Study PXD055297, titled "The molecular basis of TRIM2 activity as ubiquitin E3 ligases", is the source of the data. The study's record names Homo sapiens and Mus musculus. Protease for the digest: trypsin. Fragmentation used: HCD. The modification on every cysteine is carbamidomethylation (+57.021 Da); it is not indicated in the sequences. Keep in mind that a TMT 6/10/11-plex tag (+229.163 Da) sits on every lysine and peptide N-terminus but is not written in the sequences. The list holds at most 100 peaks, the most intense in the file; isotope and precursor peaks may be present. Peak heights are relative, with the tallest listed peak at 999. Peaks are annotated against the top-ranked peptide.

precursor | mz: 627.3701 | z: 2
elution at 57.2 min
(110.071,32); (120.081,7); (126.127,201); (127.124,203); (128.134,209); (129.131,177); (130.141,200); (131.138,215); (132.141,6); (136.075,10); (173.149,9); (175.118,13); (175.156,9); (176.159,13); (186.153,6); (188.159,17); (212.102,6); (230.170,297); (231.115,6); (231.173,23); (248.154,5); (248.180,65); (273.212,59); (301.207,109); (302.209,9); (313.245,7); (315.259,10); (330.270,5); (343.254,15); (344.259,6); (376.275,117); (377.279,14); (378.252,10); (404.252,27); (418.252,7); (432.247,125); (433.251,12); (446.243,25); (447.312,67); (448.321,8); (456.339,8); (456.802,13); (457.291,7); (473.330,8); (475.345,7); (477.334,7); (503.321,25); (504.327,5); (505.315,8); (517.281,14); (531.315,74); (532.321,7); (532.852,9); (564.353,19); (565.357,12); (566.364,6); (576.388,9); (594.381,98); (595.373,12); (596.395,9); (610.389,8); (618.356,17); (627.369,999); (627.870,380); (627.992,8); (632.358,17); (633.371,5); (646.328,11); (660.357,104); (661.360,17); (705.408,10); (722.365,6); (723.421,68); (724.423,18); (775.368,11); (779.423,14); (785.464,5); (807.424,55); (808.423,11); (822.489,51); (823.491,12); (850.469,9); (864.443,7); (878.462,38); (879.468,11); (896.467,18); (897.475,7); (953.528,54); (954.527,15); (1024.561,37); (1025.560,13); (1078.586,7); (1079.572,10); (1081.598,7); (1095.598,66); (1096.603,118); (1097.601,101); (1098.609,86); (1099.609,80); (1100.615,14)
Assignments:
376.275: y1 +K
447.312: y2 +A
594.381: y3 +F
723.421: y4 +E
822.489: y5 +V
953.528: y6 +M
301.207: b1 +A
432.247: b2 +M
531.315: b3 +V
660.357: b4 +E
807.424: b5 +F
878.462: b6 +A
705.408: y4-H2O
273.212: a1
404.252: a2
503.321: a3
632.358: a4
850.469: a6
627.369: p(2+)
231.115: int. MV
120.081: immonium F
230.170: whole tag
126.127: reporter
127.124: reporter
128.134: reporter
129.131: reporter
130.141: reporter
131.138: reporter
132.141: reporter M+1
231.173: whole tag M+1
302.209: b1 M+1
377.279: y1 M+1
433.251: b2 M+1
504.327: a3 M+1
532.321: b3 M+1
627.870: p(2+) M+1
661.360: b4 M+1
724.423: y4 M+1
808.423: b5 M+1
823.491: y5 M+1
879.468: b6 M+1
954.527: y6 M+1
Peptide call: AMVEFAK
Confidence in the match: 99%
Mods: only the fixed ones | Molecular formula: C52[13C]8H98N10[15N]2O14S | Calculated mass: 1252.7255 Da | Mass error: +0.1 ppm | Share of listed intensity explained: 79% | Organism: Mus musculus | Measured neutral mass: 1252.726 Da | Order not fixed by the main ion series: none